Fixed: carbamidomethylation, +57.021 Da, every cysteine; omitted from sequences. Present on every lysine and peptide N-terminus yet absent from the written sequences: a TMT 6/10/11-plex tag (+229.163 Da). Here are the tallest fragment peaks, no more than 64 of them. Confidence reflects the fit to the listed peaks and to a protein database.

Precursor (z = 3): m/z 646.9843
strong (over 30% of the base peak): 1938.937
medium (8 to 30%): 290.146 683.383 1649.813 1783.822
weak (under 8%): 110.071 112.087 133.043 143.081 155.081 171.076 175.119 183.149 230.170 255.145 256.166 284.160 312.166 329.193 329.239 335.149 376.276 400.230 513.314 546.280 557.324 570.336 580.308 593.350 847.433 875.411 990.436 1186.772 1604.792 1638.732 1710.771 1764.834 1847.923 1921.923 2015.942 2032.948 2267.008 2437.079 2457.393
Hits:
#1 AAGGAVCEQPLGLECR + a sodium ion in place of a proton (+21.982 Da) (site open) 25%
#2 VYTLNEDRQWDDR 20%
#3 none of these 55%
Another sequence also explains some of the peaks.
Peak assignments, assuming the first: 112.087 imm R-NH3; 133.043 imm C(cam); 175.119 y1; 230.170 cleaved tag; 335.149 y2; 557.324 b5; 1604.792 b14; 1638.732 y15; 1764.834 b15; 1938.937 precursor

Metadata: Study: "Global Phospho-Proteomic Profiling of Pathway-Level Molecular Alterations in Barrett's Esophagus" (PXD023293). The analysed material came from Homo sapiens. Experimental condition: material: esophageal biopsy; multiplexed: Barrett's esophagus, paired adjacent normal and non-Barrett's control biopsies. Digest: trypsin. Acquisition instrument: Q Exactive HF-X. Where isotope peaks gave a fragment's charge, it was converted to its singly charged m/z.